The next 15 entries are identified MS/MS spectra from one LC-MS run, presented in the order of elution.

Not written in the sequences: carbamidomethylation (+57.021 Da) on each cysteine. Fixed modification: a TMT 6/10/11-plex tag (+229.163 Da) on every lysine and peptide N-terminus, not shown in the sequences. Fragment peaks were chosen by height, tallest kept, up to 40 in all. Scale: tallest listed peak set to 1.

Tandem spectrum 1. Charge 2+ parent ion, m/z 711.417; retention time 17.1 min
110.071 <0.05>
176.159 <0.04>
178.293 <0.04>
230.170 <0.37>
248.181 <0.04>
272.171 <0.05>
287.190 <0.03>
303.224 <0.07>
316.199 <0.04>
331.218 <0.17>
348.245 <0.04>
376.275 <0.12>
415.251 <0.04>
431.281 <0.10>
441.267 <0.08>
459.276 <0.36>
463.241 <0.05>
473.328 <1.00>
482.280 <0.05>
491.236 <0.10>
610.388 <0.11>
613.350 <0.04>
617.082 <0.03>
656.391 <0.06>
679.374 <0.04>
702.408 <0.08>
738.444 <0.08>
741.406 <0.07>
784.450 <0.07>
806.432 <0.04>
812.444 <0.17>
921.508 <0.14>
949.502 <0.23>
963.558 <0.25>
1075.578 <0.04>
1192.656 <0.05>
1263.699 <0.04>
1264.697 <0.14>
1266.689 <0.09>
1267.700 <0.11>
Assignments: y1 376.275 | y2 473.328 | y3 610.388 | y5 738.444 | y8 963.558 | y8++ 482.280 | b1 331.218 | b2 459.276 | b4 613.350 | b6 741.406 | b7 812.444 | b8 949.502 | b2-H2O 441.267 | a1 303.224 | a2 431.281 | a7 784.450 | a8 921.508 | p-H2O++ 702.408 | internal PGAGAH 491.236 | Imm-H 110.071 | intact tag 230.170
Best hit: TQPGAGAHPK
Est. probability: 0.99
Molecular formula: C57[13C]8H106N16[15N]2O17 | Protein's organism: Mus musculus

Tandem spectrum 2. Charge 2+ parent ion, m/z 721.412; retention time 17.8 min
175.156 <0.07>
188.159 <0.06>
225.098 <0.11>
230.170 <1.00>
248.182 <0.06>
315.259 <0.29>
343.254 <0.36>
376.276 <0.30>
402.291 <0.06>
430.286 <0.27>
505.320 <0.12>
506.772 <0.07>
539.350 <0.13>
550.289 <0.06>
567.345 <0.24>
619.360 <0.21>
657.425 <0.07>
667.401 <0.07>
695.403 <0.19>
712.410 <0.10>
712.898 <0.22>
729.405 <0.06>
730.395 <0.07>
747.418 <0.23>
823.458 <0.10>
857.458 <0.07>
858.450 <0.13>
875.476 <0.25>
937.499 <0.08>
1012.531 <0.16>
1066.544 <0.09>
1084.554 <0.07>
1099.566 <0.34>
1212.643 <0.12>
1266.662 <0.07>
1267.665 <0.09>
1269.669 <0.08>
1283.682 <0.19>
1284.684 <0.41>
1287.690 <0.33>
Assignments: y1 376.276 | y2 505.320 | y3 619.360 | y4 747.418 | y5 875.476 | y6 1012.531 | y6++ 506.772 | y7 1099.566 | y7++ 550.289 | b1 343.254 | b2 430.286 | b3 567.345 | b4 695.403 | b5 823.458 | b6 937.499 | b7 1066.544 | y4-H2O 729.405 | y4-NH3 730.395 | y5-NH3 858.450 | a1 315.259 | a2 402.291 | a3 539.350 | p-H2O++ 712.410 | p-NH3++ 712.898 | internal SH 225.098 | intact tag 230.170
Best hit: ISHQQNEK
Est. probability: 0.99
Molecular formula: C56[13C]8H106N16[15N]2O19 | Protein's organism: Mus musculus

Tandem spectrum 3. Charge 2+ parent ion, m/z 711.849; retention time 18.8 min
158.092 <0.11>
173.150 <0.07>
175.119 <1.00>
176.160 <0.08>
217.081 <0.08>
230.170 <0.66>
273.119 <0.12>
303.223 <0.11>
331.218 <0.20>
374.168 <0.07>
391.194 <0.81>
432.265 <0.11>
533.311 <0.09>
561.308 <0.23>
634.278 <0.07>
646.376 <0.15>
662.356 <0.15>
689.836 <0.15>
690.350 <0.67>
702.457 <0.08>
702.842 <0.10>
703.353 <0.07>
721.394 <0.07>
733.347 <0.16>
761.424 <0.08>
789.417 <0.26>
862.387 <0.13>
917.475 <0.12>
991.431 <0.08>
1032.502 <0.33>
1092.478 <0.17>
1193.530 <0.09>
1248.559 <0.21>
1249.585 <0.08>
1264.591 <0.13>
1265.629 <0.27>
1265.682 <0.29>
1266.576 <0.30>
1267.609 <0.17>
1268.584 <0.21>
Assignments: y1 175.119 | y3 391.194 | y5 634.278 | y6 733.347 | y7 862.387 | y8 991.431 | y9 1092.478 | b1 331.218 | b2 432.265 | b3 561.308 | b4 690.350 | b5 789.417 | b6 917.475 | b7 1032.502 | y1-NH3 158.092 | y2-NH3 273.119 | y3-NH3 374.168 | a1 303.223 | a3 533.311 | a4 662.356 | a5 761.424 | p-H2O++ 702.842 | internal DT 217.081 | intact tag 230.170
Best hit: TTEEVQDTDR
Est. probability: 0.99
Molecular formula: C54[13C]4H96N15[15N]O25 | Protein's organism: Mus musculus

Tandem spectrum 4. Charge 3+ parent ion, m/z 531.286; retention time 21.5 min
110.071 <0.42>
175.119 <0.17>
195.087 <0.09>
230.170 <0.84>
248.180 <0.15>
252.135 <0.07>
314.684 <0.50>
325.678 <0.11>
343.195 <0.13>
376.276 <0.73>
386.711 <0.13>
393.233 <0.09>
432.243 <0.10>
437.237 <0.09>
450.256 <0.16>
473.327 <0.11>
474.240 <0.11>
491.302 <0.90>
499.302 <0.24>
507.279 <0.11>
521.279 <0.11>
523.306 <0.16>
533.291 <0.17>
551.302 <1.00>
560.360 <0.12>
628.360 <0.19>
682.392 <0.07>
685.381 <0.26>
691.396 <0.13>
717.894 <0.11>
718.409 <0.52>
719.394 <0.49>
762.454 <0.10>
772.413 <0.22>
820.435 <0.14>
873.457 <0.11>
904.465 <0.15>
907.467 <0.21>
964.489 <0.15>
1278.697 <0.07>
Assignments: y1 376.276 | y2 491.302 | y3 628.360 | y3++ 314.684 | y4 685.381 | y4++ 343.195 | y5 772.413 | y5++ 386.711 | y6 873.457 | y6++ 437.237 | y8++ 521.279 | b1 393.233 | b2 450.256 | b3 551.302 | b5 719.394 | b6 820.435 | b7 907.467 | b8 964.489 | b2-H2O 432.243 | b3-H2O 533.291 | a3 523.306 | a5 691.396 | internal GH 195.087 | Imm-H 110.071 | intact tag 230.170
Best hit: YGTPATSGHDK
Est. probability: 0.99
Molecular formula: C64[13C]8H112N16[15N]2O22 | Protein's organism: Mus musculus

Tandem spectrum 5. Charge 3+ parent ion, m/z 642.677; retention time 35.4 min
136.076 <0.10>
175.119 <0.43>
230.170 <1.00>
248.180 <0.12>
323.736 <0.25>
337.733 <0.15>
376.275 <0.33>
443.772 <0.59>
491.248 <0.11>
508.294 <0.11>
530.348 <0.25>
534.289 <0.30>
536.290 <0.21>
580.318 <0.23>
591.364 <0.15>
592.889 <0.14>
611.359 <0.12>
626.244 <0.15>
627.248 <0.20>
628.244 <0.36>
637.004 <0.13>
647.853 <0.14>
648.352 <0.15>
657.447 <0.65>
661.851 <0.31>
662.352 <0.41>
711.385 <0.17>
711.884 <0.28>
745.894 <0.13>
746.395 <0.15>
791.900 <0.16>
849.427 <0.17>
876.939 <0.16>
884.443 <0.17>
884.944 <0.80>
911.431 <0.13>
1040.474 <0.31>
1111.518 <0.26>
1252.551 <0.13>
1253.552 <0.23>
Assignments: y1 175.119 | y8 911.431 | y9 1040.474 | y11 1252.551 | b2++ 337.733 | b4++ 443.772 | b5++ 508.294 | b7++ 580.318 | b8++ 661.851 | b9++ 711.385 | p-NH3+++ 637.004 | Imm-Y 136.076 | intact tag 230.170 | b8++ isotope 662.352 | b9++ isotope 711.884
Best hit: SKPDEGSYVCVAR
Est. probability: 0.99
Molecular formula: C77[13C]8H138N20[15N]2O26S

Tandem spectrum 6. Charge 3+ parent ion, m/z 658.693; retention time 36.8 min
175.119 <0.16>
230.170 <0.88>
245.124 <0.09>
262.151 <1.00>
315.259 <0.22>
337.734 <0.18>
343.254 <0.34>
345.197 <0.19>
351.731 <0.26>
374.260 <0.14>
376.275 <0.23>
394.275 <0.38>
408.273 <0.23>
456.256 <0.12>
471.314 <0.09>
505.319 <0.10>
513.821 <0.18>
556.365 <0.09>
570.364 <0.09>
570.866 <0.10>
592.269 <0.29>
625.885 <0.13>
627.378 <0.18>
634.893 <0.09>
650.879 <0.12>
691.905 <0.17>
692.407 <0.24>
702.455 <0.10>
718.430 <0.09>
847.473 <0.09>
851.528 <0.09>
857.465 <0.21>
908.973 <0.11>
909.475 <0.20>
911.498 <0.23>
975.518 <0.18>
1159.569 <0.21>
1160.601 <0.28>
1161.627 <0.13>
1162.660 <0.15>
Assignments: y1 175.119 | y2 262.151 | y5 592.269 | b1 345.197 | b2 702.455 | b2++ 351.731 | b3++ 408.273 | b6++ 513.821 | b7++ 570.364 | b9++ 691.905 | y2-NH3 245.124 | b8-NH3++ 625.885 | intact tag 230.170 | b7++ isotope 570.866 | b9++ isotope 692.407
Best hit: DKIPGGLQDSQDSR
Est. probability: 0.99
Molecular formula: C77[13C]8H142N22[15N]2O29 | Protein's organism: Mus musculus

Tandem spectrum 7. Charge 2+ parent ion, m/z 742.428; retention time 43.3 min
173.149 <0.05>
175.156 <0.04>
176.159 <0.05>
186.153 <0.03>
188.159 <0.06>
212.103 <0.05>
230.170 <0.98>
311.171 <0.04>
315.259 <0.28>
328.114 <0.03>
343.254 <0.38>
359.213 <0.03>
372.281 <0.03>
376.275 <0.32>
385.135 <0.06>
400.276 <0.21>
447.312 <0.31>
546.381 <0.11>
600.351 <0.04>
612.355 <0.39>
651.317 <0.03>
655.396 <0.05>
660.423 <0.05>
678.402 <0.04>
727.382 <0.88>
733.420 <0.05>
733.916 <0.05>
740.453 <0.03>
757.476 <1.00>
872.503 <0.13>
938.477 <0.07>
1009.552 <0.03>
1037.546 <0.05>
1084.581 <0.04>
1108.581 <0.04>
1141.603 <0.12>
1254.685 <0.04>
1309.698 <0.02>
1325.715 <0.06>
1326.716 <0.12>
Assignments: y1 376.275 | y2 447.312 | y3 546.381 | y4 660.423 | y5 757.476 | y6 872.503 | y8 1084.581 | y9 1141.603 | b1 343.254 | b2 400.276 | b4 612.355 | b5 727.382 | b7 938.477 | b8 1037.546 | b9 1108.581 | y5-NH3 740.453 | a1 315.259 | a2 372.281 | a8 1009.552 | p-H2O++ 733.420 | p-NH3++ 733.916 | internal PN 212.103 | internal PNV 311.171 | internal PDD 328.114 | internal GPDD 385.135 | intact tag 230.170
Best hit: LGPDDPNVAK
Est. probability: 0.99
Molecular formula: C60[13C]8H112N14[15N]2O20

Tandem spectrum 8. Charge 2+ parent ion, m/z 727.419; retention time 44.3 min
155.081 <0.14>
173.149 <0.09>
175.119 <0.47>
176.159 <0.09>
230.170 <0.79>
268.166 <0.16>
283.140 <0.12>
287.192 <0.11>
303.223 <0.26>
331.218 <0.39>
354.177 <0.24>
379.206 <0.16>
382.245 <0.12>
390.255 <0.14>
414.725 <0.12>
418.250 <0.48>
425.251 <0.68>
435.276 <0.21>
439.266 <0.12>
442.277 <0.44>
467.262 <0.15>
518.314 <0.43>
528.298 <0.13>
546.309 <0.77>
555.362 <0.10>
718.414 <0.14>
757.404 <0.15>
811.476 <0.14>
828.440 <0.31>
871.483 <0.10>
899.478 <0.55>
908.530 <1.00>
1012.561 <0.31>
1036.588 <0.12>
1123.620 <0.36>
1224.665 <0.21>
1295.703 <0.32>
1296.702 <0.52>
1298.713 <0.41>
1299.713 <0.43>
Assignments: y1 175.119 | y4 442.277 | y5 555.362 | y9 811.476 | y10 908.530 | y11 1036.588 | y12 1123.620 | b1 331.218 | b2 418.250 | b3 546.309 | b6 757.404 | b7 828.440 | b8 899.478 | b9 1012.561 | y4-NH3 425.251 | b3-H2O 528.298 | a1 303.223 | a2 390.255 | a3 518.314 | a8 871.483 | p-H2O++ 718.414 | internal PG 155.081 | internal LPG 268.166 | internal QPG 283.140 | internal PGGAA 354.177 | internal PGGAAL 467.262 | intact tag 230.170
Best hit: TSQPGGAALPGLR
Est. probability: 0.99
Molecular formula: C60[13C]4H109N18[15N]O19 | Protein's organism: Mus musculus

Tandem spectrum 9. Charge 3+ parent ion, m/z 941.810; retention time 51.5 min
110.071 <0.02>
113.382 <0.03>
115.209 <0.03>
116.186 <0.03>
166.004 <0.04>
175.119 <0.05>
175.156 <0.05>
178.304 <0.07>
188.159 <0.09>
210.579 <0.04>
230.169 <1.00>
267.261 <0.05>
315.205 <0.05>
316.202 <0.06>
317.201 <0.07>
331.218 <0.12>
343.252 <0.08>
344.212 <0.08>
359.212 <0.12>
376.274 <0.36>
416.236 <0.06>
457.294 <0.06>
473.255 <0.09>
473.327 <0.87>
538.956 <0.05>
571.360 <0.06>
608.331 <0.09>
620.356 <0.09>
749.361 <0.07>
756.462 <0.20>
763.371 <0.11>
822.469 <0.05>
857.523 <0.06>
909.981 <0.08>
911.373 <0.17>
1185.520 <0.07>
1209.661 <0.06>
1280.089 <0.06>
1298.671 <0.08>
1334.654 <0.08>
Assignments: y1 376.274 | y2 473.327 | y4 756.462 | b1 359.212 | b2 416.236 | b3 473.255 | b6 911.373 | b9++ 763.371 | a1 331.218 | intact tag 230.169
Best hit: EGGYCDQEKPASEGTPWPK
Est. probability: 0.99
Molecular formula: C116[13C]12H194N27[15N]3O39S | Protein's organism: Mus musculus

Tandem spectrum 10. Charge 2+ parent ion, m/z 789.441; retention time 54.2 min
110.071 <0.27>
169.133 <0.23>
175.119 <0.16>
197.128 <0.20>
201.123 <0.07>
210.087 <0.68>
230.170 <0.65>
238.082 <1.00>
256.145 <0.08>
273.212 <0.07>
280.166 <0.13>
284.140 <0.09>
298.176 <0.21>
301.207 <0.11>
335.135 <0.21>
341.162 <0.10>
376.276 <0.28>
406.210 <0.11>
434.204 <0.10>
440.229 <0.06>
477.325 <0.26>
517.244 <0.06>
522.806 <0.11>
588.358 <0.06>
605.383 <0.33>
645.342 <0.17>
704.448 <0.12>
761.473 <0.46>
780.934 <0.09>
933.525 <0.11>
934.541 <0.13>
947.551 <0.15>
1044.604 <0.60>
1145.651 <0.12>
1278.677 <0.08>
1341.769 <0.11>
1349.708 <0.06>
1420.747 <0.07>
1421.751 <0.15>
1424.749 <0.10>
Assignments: y1 175.119 | y9 933.525 | b1 301.207 | b4 645.342 | a1 273.212 | p-NH3++ 780.934 | intact tag 230.170
Best hit: ATQDISSLSLSAR
Est. probability: 0.90
Molecular formula: C63[13C]4H117N18[15N]O24 | Protein's organism: Mus musculus

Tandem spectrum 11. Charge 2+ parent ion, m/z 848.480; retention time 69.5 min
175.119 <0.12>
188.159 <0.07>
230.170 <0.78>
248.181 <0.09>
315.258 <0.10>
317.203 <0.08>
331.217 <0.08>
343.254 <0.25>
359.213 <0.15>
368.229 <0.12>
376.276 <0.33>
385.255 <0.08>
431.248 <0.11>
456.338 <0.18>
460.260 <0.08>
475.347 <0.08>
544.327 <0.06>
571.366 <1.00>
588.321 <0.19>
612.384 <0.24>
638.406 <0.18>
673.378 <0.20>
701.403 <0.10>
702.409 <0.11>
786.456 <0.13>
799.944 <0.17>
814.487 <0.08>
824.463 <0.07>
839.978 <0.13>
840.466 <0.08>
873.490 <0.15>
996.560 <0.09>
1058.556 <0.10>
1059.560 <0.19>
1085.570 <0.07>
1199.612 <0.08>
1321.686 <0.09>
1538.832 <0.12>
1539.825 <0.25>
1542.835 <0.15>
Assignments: y1 376.276 | y2 475.347 | y3 638.406 | b1 359.213 | b2 460.260 | b3 588.321 | b4 701.403 | b5 814.487 | b7 1058.556 | a1 331.217 | intact tag 230.170
Best hit: ETQLLEDYVK
Est. probability: 0.99
Molecular formula: C71[13C]8H128N14[15N]2O24 | Protein's organism: Mus musculus
Likely interfering peptide: SNLELSPDNLPLR/2 at m/z 848.97, with y1 175.119 | y3 385.255 | b2 431.248 | b3 544.327 | y5 612.384 | b5 786.456 | y7 824.463 | b6 873.490 | b8 1085.570 | b9 1199.612

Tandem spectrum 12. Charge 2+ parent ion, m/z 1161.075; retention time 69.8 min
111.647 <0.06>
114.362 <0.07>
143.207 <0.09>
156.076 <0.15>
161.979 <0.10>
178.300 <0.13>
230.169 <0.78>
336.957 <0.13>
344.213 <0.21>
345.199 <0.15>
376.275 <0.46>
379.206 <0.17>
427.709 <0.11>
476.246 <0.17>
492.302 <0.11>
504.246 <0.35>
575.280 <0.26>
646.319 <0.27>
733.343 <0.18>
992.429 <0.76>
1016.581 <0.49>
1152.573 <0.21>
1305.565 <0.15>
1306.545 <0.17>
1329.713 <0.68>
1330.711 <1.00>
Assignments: y3 379.206 | y4 492.302 | y9 1016.581 | y12 1329.713 | b1 344.213 | b2 504.246 | b3 575.280 | b4 646.319 | b5 733.343 | b8 992.429 | b11 1305.565 | a2 476.246 | p-NH3++ 1152.573 | intact tag 230.169 | y12 isotope 1330.711
Best hit: NCAASGSDPTDLNSPLLFGR
Est. probability: 0.90
Molecular formula: C95[13C]4H158N27[15N]O34S

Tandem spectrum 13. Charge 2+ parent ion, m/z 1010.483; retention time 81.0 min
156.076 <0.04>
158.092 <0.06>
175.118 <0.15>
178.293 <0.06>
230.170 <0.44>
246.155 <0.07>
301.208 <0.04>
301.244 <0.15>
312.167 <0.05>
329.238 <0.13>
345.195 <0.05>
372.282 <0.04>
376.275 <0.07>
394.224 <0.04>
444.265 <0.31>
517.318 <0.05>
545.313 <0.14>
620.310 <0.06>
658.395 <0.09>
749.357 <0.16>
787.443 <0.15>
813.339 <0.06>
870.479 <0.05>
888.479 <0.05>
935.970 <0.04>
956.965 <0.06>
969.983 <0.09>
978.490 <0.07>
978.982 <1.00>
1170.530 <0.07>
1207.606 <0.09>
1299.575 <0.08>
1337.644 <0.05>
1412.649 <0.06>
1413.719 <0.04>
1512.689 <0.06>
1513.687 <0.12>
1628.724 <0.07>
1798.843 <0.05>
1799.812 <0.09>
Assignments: y1 175.118 | y2 246.155 | b1 329.238 | b2 444.265 | b3 545.313 | b4 658.395 | b5 787.443 | b6 888.479 | b9 1207.606 | y1-NH3 158.092 | y6-CH4SO 620.310 | y7-CH4SO 749.357 | y14-CH4SO 1512.689 | b6-H2O 870.479 | a1 301.244 | a3 517.318 | intact tag 230.170
Best hit: VDTLETFGDEFSGM[Oxidation]AR
Est. probability: 0.99
Molecular formula: C84[13C]4H135N20[15N]O31S | Protein's organism: Mus musculus

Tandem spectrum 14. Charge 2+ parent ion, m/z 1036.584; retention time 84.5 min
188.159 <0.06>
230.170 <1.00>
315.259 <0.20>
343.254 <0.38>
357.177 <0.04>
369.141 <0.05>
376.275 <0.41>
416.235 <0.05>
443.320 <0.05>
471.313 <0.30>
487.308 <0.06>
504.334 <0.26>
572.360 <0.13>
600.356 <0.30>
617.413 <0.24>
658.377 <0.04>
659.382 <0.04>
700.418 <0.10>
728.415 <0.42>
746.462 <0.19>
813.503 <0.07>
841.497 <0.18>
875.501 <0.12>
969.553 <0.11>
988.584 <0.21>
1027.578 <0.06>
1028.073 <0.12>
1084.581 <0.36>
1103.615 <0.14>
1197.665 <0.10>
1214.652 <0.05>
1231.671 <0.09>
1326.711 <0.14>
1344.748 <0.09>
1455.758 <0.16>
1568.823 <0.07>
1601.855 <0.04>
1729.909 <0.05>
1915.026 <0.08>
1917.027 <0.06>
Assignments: y1 376.275 | y2 504.334 | y3 617.413 | y4 746.462 | y5 875.501 | y6 988.584 | y7 1103.615 | y8 1231.671 | y9 1344.748 | y11 1601.855 | y12 1729.909 | b1 343.254 | b2 471.313 | b3 600.356 | b4 728.415 | b5 841.497 | b6 969.553 | b7 1084.581 | b8 1197.665 | b9 1326.711 | b10 1455.758 | b11 1568.823 | y2-NH3 487.308 | y8-NH3 1214.652 | a1 315.259 | a2 443.320 | a3 572.360 | a4 700.418 | a5 813.503 | p-H2O++ 1027.578 | p-NH3++ 1028.073 | internal LQD 357.177 | intact tag 230.170
Best hit: LQEQLQDLEELQK
Est. probability: 0.99
Molecular formula: C85[13C]8H156N20[15N]2O30 | Protein's organism: Mus musculus

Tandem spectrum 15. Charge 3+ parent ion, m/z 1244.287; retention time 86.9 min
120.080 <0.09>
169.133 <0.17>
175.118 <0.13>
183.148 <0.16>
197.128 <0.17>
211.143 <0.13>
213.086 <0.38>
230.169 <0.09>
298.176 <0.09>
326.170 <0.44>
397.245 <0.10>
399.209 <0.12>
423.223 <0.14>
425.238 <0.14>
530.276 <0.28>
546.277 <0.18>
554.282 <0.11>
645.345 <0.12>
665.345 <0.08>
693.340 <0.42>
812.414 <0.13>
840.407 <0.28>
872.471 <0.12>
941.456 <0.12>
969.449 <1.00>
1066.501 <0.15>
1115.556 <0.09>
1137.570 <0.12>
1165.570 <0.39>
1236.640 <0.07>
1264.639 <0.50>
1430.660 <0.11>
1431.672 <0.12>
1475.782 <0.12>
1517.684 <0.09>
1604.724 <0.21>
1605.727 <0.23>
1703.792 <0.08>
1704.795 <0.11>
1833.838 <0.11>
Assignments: y1 175.118 | y3 399.209 | y4 546.277 | y5 645.345 | y7 872.471 | y9 1115.556 | y12 1430.660 | y13 1517.684 | y14 1604.724 | y15 1703.792 | b3 530.276 | b4 693.340 | b5 840.407 | b6 969.449 | b7 1066.501 | b8 1165.570 | b9 1264.639 | a4 665.345 | a5 812.414 | a6 941.456 | a8 1137.570 | a9 1236.640 | internal PV-CO 169.133 | internal PL-CO 183.148 | internal PV 197.128 | internal PL 211.143 | internal PD 213.086 | internal EPV 326.170 | internal PLPD 423.223 | internal EPVV 425.238 | internal PDLVE 554.282 | Imm-F 120.080 | intact tag 230.169 | y12 isotope 1431.672 | y14 isotope 1605.727 | y15 isotope 1704.795
Best hit: DGQYFEPVVPLPDLVEVSSGEENEQVVFSHR
Est. probability: 0.99
Molecular formula: C164[13C]4H253N40[15N]O55

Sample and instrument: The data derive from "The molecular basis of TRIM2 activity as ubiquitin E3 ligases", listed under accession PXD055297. Species in the dataset: Homo sapiens and Mus musculus. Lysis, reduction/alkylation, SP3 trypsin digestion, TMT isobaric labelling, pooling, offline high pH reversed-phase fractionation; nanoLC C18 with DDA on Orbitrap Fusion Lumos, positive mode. The sample: method: TMT isobaric labelling, high pH reversed-phase fractionation, nanoLC-MS/MS DDA; fraction: fraction 10. The digesting enzyme was trypsin. Fragmentation: HCD.